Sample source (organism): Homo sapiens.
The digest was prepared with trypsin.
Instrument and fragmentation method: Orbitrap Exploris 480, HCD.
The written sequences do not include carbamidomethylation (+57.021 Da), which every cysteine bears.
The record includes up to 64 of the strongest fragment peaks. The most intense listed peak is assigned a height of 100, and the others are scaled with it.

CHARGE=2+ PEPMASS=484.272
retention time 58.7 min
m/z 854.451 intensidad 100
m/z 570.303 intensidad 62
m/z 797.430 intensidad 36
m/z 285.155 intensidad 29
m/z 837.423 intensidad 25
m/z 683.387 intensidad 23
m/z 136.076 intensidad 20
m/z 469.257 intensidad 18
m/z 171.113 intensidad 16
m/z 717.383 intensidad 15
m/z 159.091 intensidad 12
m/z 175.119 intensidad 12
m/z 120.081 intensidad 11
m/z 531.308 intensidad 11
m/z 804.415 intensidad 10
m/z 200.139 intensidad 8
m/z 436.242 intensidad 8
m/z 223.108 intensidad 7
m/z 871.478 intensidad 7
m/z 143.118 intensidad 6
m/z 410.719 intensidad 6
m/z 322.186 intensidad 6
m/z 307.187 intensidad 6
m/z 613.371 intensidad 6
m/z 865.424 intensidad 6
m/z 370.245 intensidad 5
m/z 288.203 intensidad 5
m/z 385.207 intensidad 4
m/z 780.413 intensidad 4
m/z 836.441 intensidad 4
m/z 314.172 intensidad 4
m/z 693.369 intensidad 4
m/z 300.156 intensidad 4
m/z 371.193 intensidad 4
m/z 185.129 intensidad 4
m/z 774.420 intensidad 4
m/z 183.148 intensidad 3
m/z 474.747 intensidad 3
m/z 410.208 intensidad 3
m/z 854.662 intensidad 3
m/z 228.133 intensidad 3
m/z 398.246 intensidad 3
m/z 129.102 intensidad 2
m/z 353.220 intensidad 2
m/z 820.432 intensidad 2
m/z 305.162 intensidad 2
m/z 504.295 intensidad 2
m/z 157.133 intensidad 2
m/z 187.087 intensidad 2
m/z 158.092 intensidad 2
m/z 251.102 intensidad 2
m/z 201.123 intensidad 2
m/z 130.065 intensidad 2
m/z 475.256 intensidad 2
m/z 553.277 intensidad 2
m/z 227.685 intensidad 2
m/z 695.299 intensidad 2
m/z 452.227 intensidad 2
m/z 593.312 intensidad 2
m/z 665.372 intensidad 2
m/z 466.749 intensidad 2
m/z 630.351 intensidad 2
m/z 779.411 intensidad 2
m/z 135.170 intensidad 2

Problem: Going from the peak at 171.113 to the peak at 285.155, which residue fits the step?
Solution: Spacing 114.042 -> asparagine (N), residue mass 114.043.

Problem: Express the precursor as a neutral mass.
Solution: The calculation (m/z − 1.00728) × 2 returns 966.529 Da.

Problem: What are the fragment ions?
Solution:
m/z 854.451: y7
m/z 570.303: y4
m/z 797.430: y6
m/z 285.155: b3
m/z 837.423: y7-NH3
m/z 683.387: y5
m/z 469.257: y3
m/z 171.113: b2
m/z 175.119: y1
m/z 120.081: F immonium
m/z 200.139: internal NL-CO
m/z 143.118: a2
m/z 322.186: y2
m/z 836.441: y7-H2O
m/z 228.133: internal NL
m/z 305.162: y2-NH3
m/z 158.092: y1-NH3
m/z 553.277: y4-NH3
m/z 452.227: y3-NH3
m/z 665.372: y5-H2O

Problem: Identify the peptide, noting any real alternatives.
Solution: IGNLTFFR [very strong, 99%]

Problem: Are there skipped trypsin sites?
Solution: There are none.

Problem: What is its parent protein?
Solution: Thromboxane-A synthase (TBXAS1, P24557), residues 53 to 60.

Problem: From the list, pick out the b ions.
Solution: b2 and b3.